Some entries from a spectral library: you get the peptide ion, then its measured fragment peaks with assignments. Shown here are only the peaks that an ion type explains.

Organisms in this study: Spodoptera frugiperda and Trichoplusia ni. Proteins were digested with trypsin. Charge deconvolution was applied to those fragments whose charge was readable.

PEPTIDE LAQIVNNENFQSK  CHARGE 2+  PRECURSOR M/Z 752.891
1079.514 100% <y9>
313.187 77% <b3>
1192.601 47% <y10>
980.438 41% <y8>
866.405 27% <y7>
185.129 22% <b2>
963.427 18% <y8-NH3>
200.104 16% <internal-AQ>
623.315 15% <y5>
157.134 13% <a2>
214.155 13% <internal-QI-CO>
234.145 12% <y2>
509.273 11% <y4>
1062.498 11% <y9-NH3>
362.206 10% <y3>
345.179 9% <y3-NH3>
1302.648 8% <y11-H2O>
129.102 5% <y1-H2O>
426.272 5% <b4>
242.150 4% <internal-QI>
344.191 4% <y3-H2O>
358.137 4% <internal-NNE>
849.380 3% <y7-NH3>
412.256 3% <internal-AQIV>
525.335 3% <b5>
285.193 3% <a3>
341.219 3% <internal-QIV>
147.113 2% <y1>
Match confidence: 99%